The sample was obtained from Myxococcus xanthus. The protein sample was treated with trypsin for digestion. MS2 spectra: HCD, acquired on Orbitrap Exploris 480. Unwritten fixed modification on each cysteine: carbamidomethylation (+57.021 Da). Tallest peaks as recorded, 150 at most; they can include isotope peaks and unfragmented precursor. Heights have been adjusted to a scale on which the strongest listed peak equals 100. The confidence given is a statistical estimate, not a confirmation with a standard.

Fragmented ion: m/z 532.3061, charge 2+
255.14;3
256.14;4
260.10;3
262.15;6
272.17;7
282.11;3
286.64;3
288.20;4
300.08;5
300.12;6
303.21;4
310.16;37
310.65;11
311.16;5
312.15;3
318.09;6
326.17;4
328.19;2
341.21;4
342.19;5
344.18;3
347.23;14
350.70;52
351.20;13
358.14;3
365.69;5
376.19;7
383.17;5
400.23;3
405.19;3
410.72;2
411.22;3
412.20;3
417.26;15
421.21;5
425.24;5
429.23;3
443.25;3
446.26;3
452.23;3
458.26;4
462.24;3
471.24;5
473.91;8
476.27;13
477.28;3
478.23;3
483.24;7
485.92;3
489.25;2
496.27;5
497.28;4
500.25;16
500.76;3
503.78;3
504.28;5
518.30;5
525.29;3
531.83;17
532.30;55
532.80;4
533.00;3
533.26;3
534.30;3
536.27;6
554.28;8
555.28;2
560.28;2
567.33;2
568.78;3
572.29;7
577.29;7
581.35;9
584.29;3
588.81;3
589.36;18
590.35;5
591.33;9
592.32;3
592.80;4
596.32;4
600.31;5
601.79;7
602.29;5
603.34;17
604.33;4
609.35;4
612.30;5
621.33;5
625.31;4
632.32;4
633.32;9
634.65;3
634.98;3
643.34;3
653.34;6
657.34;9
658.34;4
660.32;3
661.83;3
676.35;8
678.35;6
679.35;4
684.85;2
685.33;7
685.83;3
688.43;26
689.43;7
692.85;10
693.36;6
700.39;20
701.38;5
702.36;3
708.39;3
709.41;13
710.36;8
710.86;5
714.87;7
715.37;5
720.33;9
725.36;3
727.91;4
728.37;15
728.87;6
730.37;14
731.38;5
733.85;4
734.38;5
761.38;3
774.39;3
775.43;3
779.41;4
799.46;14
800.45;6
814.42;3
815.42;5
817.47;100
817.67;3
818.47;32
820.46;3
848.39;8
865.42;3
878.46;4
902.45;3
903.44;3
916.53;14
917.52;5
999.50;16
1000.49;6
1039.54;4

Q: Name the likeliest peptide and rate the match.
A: FVEVLETVK
Match confidence: secure, 99%

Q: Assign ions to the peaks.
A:
- y3, 347.23
- y4, 476.27
- y5, 589.36
- y6, 688.43
- y7, 817.47
- y8, 916.53
- b3, 376.19
- y4-H2O, 458.26
- y7-H2O, 799.46
- y7-NH3, 800.45
- y7-H2O²⁺, 400.23
- int LET-H2O, 326.17
- int VEV, 328.19
- int LET, 344.18
- y4+i, 477.28
- y5+i, 590.35
- y6+i, 689.43
- y7+i, 818.47
Another precursor seems to contribute: KWDAVVDTSGYVPR [z=3] - y2 272.17, y4 534.30, y5 591.33, b5 600.31, y6 678.35, y7 779.41